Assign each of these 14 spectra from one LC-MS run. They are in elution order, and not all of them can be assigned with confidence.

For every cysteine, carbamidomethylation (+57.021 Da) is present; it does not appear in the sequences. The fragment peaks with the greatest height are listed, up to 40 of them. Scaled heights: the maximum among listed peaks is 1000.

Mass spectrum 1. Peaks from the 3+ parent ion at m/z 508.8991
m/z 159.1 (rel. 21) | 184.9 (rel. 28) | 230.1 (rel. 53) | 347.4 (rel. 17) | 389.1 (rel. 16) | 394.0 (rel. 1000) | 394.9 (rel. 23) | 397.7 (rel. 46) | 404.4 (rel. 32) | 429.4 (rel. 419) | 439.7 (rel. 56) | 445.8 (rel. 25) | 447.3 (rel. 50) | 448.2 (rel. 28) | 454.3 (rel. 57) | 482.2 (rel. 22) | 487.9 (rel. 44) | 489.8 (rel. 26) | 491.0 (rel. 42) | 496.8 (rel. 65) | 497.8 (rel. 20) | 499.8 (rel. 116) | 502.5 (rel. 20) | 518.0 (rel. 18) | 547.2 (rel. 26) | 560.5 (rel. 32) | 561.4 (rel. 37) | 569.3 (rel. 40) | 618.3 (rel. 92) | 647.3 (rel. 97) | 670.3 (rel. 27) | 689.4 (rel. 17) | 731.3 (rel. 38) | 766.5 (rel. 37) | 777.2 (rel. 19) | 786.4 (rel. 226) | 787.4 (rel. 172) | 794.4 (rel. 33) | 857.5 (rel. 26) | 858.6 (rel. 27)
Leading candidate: LSQM(ox)AAIM(ox)NENDR, probability 90%
Interpreted peaks: 397.7 -> y6(2+) | 404.4 -> y3 | 439.7 -> b8(2+) | 454.3 -> y7(2+) | 487.9 -> b9-H2O(2+) | 489.8 -> y8(2+) | 496.8 -> b9(2+) | 547.2 -> b5 | 561.4 -> b10(2+) | 618.3 -> b6 | 647.3 -> y5 | 794.4 -> y6

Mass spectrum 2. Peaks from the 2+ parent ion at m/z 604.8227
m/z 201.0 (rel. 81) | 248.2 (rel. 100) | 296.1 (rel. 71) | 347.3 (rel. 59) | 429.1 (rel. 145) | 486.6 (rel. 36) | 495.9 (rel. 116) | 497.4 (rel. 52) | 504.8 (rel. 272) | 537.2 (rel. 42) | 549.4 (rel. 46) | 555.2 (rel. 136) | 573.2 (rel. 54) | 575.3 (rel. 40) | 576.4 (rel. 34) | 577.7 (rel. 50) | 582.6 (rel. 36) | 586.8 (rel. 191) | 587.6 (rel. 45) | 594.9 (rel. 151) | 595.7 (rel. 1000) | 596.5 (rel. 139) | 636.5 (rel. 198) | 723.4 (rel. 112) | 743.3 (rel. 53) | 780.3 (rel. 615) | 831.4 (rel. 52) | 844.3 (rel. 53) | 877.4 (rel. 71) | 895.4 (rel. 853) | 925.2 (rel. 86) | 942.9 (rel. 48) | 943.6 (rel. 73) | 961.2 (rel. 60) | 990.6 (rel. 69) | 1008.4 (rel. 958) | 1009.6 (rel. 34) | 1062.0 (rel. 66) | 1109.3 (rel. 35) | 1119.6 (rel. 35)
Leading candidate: VTLDGSSTTVTK, probability 99%
Interpreted peaks: 201.0 -> b2 | 248.2 -> y2 | 296.1 -> b3-H2O | 347.3 -> y3 | 429.1 -> b4 | 495.9 -> y10-H2O(2+) | 504.8 -> y10(2+) | 549.4 -> y5 | 555.2 -> b6-H2O or y11(2+) | 573.2 -> b6 | 595.7 -> prec-H2O(2+) | 636.5 -> y6 | 723.4 -> y7 | 743.3 -> b8-H2O | 780.3 -> y8 | 844.3 -> b9-H2O | 877.4 -> y9-H2O | 895.4 -> y9 | 943.6 -> b10-H2O | 990.6 -> y10-H2O | 1008.4 -> y10 | 1109.3 -> y11

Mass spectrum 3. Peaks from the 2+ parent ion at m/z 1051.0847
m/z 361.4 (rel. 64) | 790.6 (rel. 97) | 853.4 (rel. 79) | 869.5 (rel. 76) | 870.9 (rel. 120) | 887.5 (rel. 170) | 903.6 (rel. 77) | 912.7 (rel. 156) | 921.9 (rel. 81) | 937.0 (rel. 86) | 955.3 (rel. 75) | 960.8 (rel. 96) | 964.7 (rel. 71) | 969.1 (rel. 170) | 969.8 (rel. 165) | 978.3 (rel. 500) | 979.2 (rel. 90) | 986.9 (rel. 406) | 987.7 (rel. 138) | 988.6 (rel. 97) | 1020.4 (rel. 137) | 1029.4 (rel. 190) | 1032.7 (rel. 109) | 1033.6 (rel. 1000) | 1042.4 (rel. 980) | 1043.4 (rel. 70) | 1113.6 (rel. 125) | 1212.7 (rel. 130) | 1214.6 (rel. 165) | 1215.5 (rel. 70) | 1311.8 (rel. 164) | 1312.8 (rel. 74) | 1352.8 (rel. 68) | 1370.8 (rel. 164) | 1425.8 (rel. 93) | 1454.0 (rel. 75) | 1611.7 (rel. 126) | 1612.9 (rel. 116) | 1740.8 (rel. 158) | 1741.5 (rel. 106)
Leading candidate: EVTTATKRPEVVNSVETLK, probability 99%
Interpreted peaks: 361.4 -> y3 | 790.6 -> y7 | 869.5 -> b8-H2O | 870.9 -> b16(2+) | 887.5 -> b8 | 912.7 -> b17-H2O(2+) | 937.0 -> y17(2+) | 978.3 -> b18(2+) | 986.9 -> y18(2+) | 988.6 -> y9 | 1042.4 -> prec-H2O(2+) | 1113.6 -> b10 | 1212.7 -> b11 | 1214.6 -> y11 | 1215.5 -> y11 M+1 | 1311.8 -> b12 | 1312.8 -> b12 M+1 | 1352.8 -> y12-H2O | 1370.8 -> y12 | 1425.8 -> b13 | 1740.8 -> b16

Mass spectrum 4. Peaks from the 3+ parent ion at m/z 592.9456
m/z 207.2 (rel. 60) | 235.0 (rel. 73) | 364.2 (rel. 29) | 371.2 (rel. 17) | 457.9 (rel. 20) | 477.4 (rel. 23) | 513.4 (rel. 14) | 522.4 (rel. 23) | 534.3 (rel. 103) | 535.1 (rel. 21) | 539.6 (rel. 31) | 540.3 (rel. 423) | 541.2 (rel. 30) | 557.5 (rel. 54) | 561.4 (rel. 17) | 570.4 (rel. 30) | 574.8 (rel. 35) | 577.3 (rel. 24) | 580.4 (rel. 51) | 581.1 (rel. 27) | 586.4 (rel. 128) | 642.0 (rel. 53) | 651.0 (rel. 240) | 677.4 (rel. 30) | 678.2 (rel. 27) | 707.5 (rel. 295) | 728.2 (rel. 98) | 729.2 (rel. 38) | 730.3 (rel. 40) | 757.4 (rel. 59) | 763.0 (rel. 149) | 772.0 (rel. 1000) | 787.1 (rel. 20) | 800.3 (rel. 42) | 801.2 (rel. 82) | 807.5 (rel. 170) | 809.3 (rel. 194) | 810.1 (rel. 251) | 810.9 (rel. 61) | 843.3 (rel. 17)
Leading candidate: YAELEGAEAICHGATGK, probability 99%
Interpreted peaks: 207.2 -> a2 | 235.0 -> b2 | 364.2 -> b3 | 457.9 -> y9(2+) | 477.4 -> b4 | 522.4 -> y10(2+) | 570.4 -> y6 | 586.4 -> y12(2+) | 651.0 -> y13(2+) | 707.5 -> y14(2+) | 730.3 -> y7 | 763.0 -> y15-H2O(2+) | 772.0 -> y15(2+) | 807.5 -> y16(2+) | 843.3 -> y8

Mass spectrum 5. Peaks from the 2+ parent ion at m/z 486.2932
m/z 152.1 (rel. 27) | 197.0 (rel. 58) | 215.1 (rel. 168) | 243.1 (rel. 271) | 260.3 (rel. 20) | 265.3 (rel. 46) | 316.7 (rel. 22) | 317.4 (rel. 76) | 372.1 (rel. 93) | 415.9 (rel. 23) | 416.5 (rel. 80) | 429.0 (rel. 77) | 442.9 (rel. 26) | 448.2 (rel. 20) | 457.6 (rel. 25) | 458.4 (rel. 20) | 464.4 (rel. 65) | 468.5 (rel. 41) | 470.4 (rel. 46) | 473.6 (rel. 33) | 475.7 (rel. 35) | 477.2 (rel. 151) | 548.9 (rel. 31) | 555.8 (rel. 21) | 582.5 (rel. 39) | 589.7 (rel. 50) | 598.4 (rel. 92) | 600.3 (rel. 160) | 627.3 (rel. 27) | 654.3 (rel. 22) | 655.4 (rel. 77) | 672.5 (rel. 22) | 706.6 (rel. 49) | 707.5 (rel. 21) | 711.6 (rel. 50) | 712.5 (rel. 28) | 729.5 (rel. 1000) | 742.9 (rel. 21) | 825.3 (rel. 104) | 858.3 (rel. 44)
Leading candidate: LEELAVGIK, probability 99%
Interpreted peaks: 215.1 -> a2 | 243.1 -> b2 | 260.3 -> y2 | 317.4 -> y3 | 372.1 -> b3 | 416.5 -> y4 | 470.4 -> y5-NH3 | 477.2 -> prec-H2O(2+) | 600.3 -> y6 | 655.4 -> b6 | 729.5 -> y7 | 825.3 -> b8

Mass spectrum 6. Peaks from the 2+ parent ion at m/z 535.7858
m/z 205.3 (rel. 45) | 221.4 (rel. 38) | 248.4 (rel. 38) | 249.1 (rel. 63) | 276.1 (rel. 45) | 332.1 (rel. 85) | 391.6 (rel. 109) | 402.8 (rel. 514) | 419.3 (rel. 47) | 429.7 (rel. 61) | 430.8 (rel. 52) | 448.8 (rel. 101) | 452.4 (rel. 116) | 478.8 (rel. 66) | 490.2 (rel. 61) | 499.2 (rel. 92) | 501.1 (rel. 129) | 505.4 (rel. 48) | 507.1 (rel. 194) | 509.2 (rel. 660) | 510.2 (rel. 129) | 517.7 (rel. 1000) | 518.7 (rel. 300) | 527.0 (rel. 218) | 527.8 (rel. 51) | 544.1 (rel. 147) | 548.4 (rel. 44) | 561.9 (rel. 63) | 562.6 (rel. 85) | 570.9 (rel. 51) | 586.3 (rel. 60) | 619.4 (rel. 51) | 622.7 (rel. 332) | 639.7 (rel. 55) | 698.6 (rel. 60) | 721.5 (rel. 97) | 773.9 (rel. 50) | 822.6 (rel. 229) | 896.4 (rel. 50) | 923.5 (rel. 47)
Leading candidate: FTTVLGNYR, probability 99%
Interpreted peaks: 221.4 -> a2 | 249.1 -> b2 | 332.1 -> b3-H2O | 452.4 -> y3 | 509.2 -> y4 | 510.2 -> y4 M+1 | 527.0 -> prec-H2O(2+) | 562.6 -> b5 | 619.4 -> b6 | 622.7 -> y5 | 721.5 -> y6 | 822.6 -> y7 | 896.4 -> b8 | 923.5 -> y8

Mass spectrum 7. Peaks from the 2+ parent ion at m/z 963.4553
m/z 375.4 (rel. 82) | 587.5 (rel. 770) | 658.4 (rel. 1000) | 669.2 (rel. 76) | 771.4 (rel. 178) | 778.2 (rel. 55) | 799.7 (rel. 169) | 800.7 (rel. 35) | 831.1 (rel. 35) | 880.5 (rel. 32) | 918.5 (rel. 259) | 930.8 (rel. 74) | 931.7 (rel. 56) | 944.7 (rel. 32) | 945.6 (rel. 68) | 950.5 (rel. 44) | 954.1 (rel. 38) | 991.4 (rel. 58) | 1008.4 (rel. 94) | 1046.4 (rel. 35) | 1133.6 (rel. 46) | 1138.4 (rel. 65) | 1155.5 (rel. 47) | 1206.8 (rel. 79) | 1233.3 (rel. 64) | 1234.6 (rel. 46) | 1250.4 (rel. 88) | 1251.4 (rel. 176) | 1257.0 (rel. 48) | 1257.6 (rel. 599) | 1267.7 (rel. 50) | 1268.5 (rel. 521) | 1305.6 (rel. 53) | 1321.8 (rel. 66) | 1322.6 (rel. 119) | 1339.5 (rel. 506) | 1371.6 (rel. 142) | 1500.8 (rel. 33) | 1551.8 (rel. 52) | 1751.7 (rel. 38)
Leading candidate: FYDENPNQFIAPDSIR, probability 99%
Interpreted peaks: 587.5 -> y5 | 658.4 -> y6 | 669.2 -> b5 | 771.4 -> y7 | 799.7 -> y14-H2O(2+) | 918.5 -> y8 | 991.4 -> b8-NH3 | 1008.4 -> b8 | 1046.4 -> y9 | 1138.4 -> b9-NH3 | 1155.5 -> b9 | 1250.4 -> b10-H2O | 1251.4 -> b10-NH3 | 1257.6 -> y11 | 1268.5 -> b10 | 1322.6 -> b11-NH3 | 1339.5 -> b11 | 1371.6 -> y12 | 1500.8 -> y13 | 1551.8 -> b13 | 1751.7 -> b15

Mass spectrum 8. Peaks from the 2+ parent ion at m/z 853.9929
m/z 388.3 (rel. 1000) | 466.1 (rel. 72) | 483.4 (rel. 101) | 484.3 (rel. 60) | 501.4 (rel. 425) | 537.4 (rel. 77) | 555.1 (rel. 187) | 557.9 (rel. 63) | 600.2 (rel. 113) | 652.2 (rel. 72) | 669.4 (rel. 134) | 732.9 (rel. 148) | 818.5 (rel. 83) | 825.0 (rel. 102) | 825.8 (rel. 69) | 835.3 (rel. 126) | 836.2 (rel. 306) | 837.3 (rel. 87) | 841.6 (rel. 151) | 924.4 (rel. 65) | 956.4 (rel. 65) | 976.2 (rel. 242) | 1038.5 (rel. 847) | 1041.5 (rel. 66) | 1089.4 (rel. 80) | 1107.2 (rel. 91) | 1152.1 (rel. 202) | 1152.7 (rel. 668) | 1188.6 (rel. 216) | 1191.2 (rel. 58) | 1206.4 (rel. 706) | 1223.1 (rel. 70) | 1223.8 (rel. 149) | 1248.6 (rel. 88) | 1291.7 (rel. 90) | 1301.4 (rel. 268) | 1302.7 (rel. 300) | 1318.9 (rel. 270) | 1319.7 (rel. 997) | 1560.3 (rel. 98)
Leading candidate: ELQLANPDLLVIPGSK, probability 90%
Interpreted peaks: 388.3 -> y4 | 466.1 -> b4-H2O | 501.4 -> y5 | 537.4 -> b5-H2O | 555.1 -> b5 | 600.2 -> y6 | 652.2 -> b6-NH3 | 669.4 -> b6 | 732.9 -> y14(2+) | 924.4 -> y9-NH3 | 1038.5 -> y10 | 1089.4 -> b10-H2O | 1152.7 -> y11 | 1188.6 -> b11-H2O | 1206.4 -> b11 | 1223.8 -> y12 | 1291.7 -> a12 | 1302.7 -> b12-NH3 | 1319.7 -> b12

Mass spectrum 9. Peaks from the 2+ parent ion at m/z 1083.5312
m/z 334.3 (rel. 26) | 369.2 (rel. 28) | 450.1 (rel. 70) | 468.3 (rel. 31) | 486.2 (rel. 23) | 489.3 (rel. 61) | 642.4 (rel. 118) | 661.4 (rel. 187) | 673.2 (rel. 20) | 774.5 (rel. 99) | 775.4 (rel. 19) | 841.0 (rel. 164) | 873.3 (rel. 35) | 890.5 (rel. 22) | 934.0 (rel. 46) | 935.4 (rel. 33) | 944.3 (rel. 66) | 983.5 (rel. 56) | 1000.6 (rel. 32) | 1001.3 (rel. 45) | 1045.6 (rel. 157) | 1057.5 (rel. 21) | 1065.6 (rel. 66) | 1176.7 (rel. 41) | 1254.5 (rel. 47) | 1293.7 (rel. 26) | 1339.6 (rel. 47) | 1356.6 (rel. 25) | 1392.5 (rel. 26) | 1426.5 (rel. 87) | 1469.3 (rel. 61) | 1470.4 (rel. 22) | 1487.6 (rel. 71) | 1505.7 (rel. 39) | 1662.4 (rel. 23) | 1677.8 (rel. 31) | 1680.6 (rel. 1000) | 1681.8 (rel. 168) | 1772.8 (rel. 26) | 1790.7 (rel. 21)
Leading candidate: VTVSVPEDYMGDVIGDINSR, probability 99%
Interpreted peaks: 369.2 -> b4-H2O | 468.3 -> b5-H2O | 489.3 -> y4 | 661.4 -> y6 | 774.5 -> y7 | 775.4 -> y7 M+1 | 841.0 -> y15(2+) | 890.5 -> y16(2+) | 934.0 -> y17(2+) | 983.5 -> y18(2+) | 1045.6 -> y10 | 1176.7 -> y11 | 1293.7 -> b12 | 1339.6 -> y12 | 1505.7 -> b14 | 1677.8 -> b16 | 1680.6 -> y15 | 1681.8 -> y15 M+1 | 1772.8 -> b17-H2O

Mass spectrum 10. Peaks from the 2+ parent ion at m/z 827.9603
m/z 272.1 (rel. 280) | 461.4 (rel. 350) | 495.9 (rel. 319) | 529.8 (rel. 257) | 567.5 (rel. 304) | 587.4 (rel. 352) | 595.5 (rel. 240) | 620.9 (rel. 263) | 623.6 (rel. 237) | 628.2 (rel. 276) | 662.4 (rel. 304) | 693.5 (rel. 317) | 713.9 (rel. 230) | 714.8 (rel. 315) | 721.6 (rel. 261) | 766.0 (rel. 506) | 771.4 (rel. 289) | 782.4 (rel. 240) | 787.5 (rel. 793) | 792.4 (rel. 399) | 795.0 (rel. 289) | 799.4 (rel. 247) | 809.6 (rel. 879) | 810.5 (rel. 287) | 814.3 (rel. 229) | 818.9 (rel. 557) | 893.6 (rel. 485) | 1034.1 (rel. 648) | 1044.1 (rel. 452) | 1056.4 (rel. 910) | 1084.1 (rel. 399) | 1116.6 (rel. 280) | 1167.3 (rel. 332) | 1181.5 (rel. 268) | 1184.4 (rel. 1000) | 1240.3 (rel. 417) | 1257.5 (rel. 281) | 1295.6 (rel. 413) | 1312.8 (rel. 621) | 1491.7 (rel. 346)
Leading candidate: TGIAQQLNEIINAAAK, probability 90%
Interpreted peaks: 272.1 -> b3 | 587.4 -> y6 | 818.9 -> prec-H2O(2+) | 1056.4 -> y10 | 1181.5 -> b11 | 1184.4 -> y11 | 1295.6 -> b12 | 1312.8 -> y12

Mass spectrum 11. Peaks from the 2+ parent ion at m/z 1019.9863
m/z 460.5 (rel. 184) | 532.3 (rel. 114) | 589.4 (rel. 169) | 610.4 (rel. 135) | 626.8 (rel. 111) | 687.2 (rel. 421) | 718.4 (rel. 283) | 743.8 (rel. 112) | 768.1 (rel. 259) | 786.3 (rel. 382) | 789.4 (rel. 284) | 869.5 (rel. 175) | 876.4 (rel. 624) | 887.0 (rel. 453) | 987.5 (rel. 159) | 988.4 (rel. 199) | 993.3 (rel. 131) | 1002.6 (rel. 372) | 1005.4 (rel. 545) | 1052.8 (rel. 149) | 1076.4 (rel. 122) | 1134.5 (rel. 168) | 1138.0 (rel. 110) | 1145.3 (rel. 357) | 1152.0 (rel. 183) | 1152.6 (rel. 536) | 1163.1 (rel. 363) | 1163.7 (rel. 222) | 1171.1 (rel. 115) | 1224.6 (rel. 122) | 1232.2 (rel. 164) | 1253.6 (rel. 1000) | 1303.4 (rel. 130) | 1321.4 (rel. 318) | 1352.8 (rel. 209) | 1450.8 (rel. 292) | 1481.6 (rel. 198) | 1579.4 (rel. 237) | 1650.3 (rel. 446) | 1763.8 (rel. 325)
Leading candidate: SDLIEEVTFESAEEALEK, probability 99%
Interpreted peaks: 460.5 -> y4 | 589.4 -> y5 | 687.2 -> b6 | 718.4 -> y6 | 786.3 -> b7 | 789.4 -> y7 | 869.5 -> b8-H2O | 876.4 -> y8 | 987.5 -> y9-H2O | 988.4 -> y9-NH3 | 1005.4 -> y9 | 1134.5 -> y10-H2O | 1152.6 -> y10 | 1163.7 -> b10 | 1253.6 -> y11 | 1303.4 -> b12-H2O | 1321.4 -> b12 | 1352.8 -> y12 | 1450.8 -> b13 | 1481.6 -> y13 | 1763.8 -> b16

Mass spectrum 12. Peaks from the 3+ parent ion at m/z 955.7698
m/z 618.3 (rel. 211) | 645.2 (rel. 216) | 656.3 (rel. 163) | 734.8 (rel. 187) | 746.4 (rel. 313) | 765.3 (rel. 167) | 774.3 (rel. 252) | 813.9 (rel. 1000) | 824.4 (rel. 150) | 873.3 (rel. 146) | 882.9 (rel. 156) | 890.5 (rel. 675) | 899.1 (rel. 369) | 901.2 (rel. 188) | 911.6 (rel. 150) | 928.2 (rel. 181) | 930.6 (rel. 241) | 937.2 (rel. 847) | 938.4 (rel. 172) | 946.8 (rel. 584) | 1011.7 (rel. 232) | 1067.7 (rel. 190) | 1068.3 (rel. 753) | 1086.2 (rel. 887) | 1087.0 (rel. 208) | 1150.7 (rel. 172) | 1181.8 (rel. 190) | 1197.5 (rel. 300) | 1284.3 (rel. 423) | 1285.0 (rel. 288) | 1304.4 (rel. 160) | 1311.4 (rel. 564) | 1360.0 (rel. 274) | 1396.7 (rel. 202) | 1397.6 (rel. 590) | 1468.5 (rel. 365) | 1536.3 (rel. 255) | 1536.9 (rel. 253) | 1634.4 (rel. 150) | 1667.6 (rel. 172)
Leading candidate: YSIADYELMPTIAISDADMM(ox)MDQPK, probability 65% / YSIADYELMPTIAISDADMMM(ox)DQPK, probability 15% / YSIADYELMPTIAISDADM(ox)MMDQPK, probability 10%
Interpreted peaks, assuming the first: 618.3 -> y5 | 734.8 -> y13(2+) or b13(2+) | 765.3 -> y6 | 824.4 -> b7-H2O | 890.5 -> y16(2+) | 928.2 -> b17(2+) | 1086.2 -> b9 | 1087.0 -> b9 M+1 | 1197.5 -> y10 | 1284.3 -> y11 | 1311.4 -> b23(2+) | 1360.0 -> b24(2+) | 1397.6 -> y12 or b12 | 1468.5 -> y13

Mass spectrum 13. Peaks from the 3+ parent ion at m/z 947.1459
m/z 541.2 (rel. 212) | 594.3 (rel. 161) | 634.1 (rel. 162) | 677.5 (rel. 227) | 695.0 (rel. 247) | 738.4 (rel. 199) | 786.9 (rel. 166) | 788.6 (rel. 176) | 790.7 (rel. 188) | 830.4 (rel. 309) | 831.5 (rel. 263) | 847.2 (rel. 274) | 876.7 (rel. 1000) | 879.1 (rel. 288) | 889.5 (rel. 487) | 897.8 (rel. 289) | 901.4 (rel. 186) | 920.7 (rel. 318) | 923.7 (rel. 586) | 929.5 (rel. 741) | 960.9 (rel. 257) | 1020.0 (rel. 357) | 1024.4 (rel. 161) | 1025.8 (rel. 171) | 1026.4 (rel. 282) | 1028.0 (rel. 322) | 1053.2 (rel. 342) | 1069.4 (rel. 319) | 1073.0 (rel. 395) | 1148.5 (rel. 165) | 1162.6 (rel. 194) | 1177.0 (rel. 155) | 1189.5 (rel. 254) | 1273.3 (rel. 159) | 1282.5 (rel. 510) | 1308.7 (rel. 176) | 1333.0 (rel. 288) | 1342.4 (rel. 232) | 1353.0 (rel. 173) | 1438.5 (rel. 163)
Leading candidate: M(ox)SLTDLIYAGSNAVAGLTEGAVNDAIEK, probability 60%
Interpreted peaks: 677.5 -> b13(2+) or b6 | 788.6 -> y7 | 897.8 -> b18(2+) | 1024.4 -> b9 | 1025.8 -> y21(2+) | 1026.4 -> b21(2+) | 1282.5 -> b12 or b26(2+)

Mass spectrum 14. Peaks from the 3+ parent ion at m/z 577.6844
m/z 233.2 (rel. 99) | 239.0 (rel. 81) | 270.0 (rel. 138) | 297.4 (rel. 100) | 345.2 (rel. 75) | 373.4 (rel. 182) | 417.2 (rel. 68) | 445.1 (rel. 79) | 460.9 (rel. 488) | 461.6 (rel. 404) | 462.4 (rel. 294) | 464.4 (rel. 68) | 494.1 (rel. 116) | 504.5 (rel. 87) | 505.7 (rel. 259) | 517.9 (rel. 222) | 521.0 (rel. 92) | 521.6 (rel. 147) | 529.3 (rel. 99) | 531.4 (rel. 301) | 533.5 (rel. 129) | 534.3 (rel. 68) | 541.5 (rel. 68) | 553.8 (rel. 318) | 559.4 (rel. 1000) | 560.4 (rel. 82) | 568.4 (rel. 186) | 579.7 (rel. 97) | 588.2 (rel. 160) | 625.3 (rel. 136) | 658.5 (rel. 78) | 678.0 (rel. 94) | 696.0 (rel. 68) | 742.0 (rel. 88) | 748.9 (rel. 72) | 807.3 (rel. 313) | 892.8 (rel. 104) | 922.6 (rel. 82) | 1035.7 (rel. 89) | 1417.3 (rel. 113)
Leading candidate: IPEILDLAGIAPITPVV, probability 60%
Interpreted peaks: 461.6 -> b9(2+) | 553.8 -> b11(2+) | 625.3 -> y6 | 748.9 -> b15-H2O(2+) | 807.3 -> b16(2+) | 922.6 -> b9 | 1035.7 -> b10

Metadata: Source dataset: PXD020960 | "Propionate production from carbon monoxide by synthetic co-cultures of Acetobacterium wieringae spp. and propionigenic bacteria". Species in the dataset: Acetobacterium wieringae and Anaerotignum neopropionicum DSM 3847. The digesting enzyme was trypsin. Acquisition: CID on LTQ Orbitrap. Fragments were measured at unit resolution, so match them within 0.5 m/z.